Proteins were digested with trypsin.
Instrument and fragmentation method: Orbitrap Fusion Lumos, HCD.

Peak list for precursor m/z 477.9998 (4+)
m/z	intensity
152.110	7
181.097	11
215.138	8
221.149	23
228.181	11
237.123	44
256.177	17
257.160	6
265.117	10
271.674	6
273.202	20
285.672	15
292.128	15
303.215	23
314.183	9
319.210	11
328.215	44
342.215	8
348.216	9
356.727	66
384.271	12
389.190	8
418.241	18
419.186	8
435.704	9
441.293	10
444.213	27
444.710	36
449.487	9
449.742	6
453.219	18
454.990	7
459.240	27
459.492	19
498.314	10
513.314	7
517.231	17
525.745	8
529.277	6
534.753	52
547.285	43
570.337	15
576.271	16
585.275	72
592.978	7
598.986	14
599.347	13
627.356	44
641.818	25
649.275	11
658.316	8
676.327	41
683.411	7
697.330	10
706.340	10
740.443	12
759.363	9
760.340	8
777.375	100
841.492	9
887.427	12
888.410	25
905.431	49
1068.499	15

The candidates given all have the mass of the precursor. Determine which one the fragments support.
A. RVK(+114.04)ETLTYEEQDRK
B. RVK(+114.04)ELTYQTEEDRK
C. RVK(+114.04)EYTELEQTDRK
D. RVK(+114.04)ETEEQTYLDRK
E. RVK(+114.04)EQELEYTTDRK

B fits best. Matching the b and y ions to the spectrum gives 12 for A, 20 for B, 9 for C, 9 for D and 9 for E.

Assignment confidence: near certain
Peak annotations: 303.215 = y2, 152.110 = y2 2+, 418.241 = y3, 547.285 = y4, 676.327 = y5, 777.375 = y6, 389.190 = y6 2+, 905.431 = y7, 453.219 = y7 2+, 1068.499 = y8, 534.753 = y8 2+, 585.275 = y9 2+, 641.818 = y10 2+, 706.340 = y11 2+, 256.177 = b2, 498.314 = b3, 627.356 = b4, 314.183 = b4 2+, 740.443 = b5, 841.492 = b6, 529.277 = y4-H2O, 658.316 = y5-H2O, 759.363 = y6-H2O, 887.427 = y7-H2O, 888.410 = y7-NH3, 444.213 = y7-H2O 2+, 444.710 = y7-NH3 2+, 525.745 = y8-H2O 2+, 576.271 = y9-H2O 2+, 697.330 = y11-H2O 2+, 228.181 = a2, 215.138 = internal-LT, 237.123 = internal-TY-CO, 265.117 = internal-TY, 292.128 = internal-YQ, 342.215 = internal-VK(+114.04)